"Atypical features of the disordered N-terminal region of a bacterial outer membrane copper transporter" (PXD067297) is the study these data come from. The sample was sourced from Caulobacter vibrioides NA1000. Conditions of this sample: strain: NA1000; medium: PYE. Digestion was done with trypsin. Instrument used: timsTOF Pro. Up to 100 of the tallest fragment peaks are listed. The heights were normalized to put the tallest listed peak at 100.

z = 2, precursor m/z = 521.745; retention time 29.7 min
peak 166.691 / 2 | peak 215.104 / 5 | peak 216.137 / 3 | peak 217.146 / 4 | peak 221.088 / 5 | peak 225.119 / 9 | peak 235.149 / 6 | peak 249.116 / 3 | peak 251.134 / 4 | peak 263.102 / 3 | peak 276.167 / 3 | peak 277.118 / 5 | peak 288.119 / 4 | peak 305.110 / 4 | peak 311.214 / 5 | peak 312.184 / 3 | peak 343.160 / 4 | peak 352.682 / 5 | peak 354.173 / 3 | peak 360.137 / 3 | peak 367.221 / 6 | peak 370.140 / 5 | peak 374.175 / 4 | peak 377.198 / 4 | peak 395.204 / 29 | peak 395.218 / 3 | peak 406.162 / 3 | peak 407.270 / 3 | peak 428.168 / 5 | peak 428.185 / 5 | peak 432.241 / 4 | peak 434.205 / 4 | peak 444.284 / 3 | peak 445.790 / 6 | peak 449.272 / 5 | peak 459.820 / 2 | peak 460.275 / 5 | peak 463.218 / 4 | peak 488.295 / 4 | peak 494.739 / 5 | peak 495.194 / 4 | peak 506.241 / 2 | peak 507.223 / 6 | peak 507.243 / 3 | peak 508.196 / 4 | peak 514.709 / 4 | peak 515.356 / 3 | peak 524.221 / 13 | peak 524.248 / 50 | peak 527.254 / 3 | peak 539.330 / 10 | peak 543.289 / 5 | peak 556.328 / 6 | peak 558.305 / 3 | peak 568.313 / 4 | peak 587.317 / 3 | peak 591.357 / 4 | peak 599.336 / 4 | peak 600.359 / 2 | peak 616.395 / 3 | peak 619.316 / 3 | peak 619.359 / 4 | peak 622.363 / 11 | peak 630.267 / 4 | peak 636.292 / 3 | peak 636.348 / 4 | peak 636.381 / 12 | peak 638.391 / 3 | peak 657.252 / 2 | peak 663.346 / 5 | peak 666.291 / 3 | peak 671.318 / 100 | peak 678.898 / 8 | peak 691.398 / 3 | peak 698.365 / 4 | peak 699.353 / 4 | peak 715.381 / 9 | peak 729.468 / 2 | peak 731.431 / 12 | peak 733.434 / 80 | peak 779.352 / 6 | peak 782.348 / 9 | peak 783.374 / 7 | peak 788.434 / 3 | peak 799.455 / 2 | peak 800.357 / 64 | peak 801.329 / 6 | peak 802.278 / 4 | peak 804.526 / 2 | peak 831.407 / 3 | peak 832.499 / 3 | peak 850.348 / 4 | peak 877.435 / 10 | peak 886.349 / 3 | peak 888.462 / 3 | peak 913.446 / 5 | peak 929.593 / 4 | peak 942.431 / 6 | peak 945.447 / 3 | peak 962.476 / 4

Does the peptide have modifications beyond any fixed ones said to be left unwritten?
None to report.

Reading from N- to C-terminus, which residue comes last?
It is arginine (R).

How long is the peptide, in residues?
The peptide has 8 residues.

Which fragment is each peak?
395.204 = y3, 406.162 = internal EFE, 506.241 = y4-H2O, 507.223 = y4-NH3, 524.248 = y4, 671.318 = y5, 782.348 = y6-H2O, 800.357 = y6, 913.446 = y7

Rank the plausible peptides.
ELEFEYGR [high]

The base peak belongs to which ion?
The signal at m/z 671.318 is annotated y5: the last 5 residues (FEYGR), charge 1+.

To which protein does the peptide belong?
Hydroxyacylglutathione hydrolase (CCNA_00971, A0A0H3C530), residues 7 to 14.

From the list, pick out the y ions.
y3, y4, y5, y6 and y7.